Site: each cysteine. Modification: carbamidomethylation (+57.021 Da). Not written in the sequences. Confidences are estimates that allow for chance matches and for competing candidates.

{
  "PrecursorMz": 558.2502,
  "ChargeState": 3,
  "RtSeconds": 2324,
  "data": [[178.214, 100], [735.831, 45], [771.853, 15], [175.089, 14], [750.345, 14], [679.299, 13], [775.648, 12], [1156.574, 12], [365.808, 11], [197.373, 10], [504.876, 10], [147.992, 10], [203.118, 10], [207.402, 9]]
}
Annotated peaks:
679.299 y5
750.345 y6 +A
735.831 y11++
175.089 a2
Peptide candidates:
1) MAPDHEK(+114.04)ACIACR	probable, 90%
Calculated mass: 1671.7280 Da
Precursor error: +0.5 ppm
Explained intensity: 30%
Bonds covered: 3 of 12
Protein match: DnaJ homolog subfamily C member 7 (DNAJC7, Q99615)
Species: Homo sapiens
Observed mass: 1671.729 Da
Order not shown by the fragments: M1-A2, P3-K7, C9-R13

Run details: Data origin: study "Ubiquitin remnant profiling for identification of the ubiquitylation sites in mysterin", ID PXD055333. The biological material was derived from Homo sapiens. Sample details: strain: HEK293T; material: cells; genotype: mysterin RING finger and ATPase mutant (H4014N/K2426A/K2775A) overexpression; extract: K-ε-GG ubiquitin remnant peptide enrichment. The digestion used trypsin. Tandem mass spectra were obtained on Orbitrap Fusion Lumos by means of HCD fragmentation.